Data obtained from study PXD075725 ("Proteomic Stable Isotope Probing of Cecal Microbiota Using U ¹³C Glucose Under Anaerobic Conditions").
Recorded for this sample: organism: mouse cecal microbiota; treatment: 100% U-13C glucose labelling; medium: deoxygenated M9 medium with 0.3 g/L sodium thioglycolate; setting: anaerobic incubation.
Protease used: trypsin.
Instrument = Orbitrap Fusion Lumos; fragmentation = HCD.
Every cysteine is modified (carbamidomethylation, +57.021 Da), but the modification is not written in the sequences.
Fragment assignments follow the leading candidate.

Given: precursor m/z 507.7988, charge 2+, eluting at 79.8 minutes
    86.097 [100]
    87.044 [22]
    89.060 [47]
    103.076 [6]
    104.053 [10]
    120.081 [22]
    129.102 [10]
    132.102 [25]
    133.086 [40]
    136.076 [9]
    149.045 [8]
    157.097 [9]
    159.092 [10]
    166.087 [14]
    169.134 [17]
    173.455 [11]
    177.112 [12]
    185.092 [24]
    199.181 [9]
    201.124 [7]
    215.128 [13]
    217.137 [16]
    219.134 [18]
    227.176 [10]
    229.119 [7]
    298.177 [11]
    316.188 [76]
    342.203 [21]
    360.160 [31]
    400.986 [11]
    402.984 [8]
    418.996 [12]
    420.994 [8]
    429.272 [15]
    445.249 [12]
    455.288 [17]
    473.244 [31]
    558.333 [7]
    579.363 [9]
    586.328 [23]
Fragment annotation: 132.102 -> y1, 219.134 -> y2, 316.188 -> y3, 429.272 -> y4, 360.160 -> b3, 473.244 -> b4, 586.328 -> b5, 201.124 -> y2-H2O, 298.177 -> y3-H2O, 217.137 -> a2, 445.249 -> a4, 558.333 -> a5, 157.097 -> internal PS-CO, 185.092 -> internal PS, 199.181 -> internal LI-CO, 227.176 -> internal LI, 229.119 -> internal DL, 342.203 -> internal DLI, 455.288 -> internal DLII, 86.097 -> L/I immonium, 104.053 -> M immonium
Potential peptides:
  LMDLIIPSL - almost certain, 99%
Modified residues: none | Elemental formula: C47H83N9O13S | Error: -0.1 ppm | Matched intensity: 62% | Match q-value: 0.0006